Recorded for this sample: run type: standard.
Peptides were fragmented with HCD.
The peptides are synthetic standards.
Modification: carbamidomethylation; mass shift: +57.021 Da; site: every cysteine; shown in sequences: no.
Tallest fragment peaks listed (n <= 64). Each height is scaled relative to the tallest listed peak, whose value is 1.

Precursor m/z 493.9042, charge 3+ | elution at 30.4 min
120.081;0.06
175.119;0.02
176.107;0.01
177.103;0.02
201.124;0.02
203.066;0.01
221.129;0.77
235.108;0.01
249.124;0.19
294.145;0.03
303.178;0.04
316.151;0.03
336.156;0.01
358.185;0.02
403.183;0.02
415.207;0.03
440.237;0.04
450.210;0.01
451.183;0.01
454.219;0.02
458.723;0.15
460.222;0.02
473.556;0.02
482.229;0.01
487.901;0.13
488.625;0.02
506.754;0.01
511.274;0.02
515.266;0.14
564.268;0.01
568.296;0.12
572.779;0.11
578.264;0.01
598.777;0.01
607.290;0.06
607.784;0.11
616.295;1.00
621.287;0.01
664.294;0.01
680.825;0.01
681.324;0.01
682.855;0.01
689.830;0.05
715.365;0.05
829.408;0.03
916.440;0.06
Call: TFSDISNFGAHQR
ID confidence: 99%
Formula: C64H94N20O21 | Mass error: +0.4 ppm | Share of listed intensity explained: 95% | Residues the ladder does not order: none
Interpreted peaks: y11²⁺ at 616.30, a2 at 221.13, b2 at 249.12, y8²⁺ at 458.72, y9²⁺ at 515.27, parent-H2O³⁺ at 487.90, y5 at 568.30, y11-NH3²⁺ at 607.78, y10²⁺ at 572.78, imm(F) at 120.08, y8 at 916.44, y11-H2O²⁺ at 607.29, y12²⁺ at 689.83, y6 at 715.37, y3 at 440.24, y2 at 303.18, y7 at 829.41, y7²⁺ at 415.21, int(SDI) at 316.15, y12³⁺ at 460.22, y4 at 511.27, y1 at 175.12, y6²⁺ at 358.19, int(IS) at 201.12, int(SDIS) at 403.18, int(SD) at 203.07, b4 at 451.18, b3 at 336.16, y12-H2O²⁺ isotope at 681.32, b5 at 564.27, y9-NH3²⁺ at 506.75, y8-NH3²⁺ at 450.21, y12-H2O²⁺ at 680.83, int(FS) at 235.11